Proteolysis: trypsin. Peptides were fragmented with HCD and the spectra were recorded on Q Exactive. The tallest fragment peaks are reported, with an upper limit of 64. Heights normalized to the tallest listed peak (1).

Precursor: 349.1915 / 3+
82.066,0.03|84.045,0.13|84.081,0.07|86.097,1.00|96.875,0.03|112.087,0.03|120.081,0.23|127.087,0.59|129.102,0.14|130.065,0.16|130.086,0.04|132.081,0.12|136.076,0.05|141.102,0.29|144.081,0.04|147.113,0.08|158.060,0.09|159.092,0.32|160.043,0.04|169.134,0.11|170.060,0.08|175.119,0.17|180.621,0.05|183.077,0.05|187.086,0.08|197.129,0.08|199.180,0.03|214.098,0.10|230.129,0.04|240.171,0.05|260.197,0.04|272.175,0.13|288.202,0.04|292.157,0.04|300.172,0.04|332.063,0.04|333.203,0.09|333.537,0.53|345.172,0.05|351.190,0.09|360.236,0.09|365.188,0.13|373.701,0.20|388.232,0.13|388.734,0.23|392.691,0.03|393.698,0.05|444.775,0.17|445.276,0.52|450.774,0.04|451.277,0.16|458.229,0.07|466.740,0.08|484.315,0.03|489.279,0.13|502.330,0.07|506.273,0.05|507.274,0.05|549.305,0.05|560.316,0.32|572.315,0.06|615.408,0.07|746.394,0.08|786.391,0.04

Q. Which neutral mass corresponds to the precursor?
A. Applying (m/z − 1.00728) × 3 yields 1044.553 Da.

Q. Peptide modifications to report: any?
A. No, none.

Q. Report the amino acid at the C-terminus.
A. Residue: arginine (R).

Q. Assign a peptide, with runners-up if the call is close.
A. LWWAEGKR
Posterior probability: 0.99

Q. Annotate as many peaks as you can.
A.
ion	m/z
imm. E-H2O	84.045
imm. K-NH3	84.081
imm. L/I	86.097
imm. R-NH3	112.087
imm. W	159.092
y1	175.119
y3(2+)	180.621
a2	272.175
b2	300.172
y3	360.236
y6-NH3(2+)	365.188
y6(2+)	373.701
y7-NH3(2+)	458.229
y7(2+)	466.740
y4	489.279
y5	560.316
y6	746.394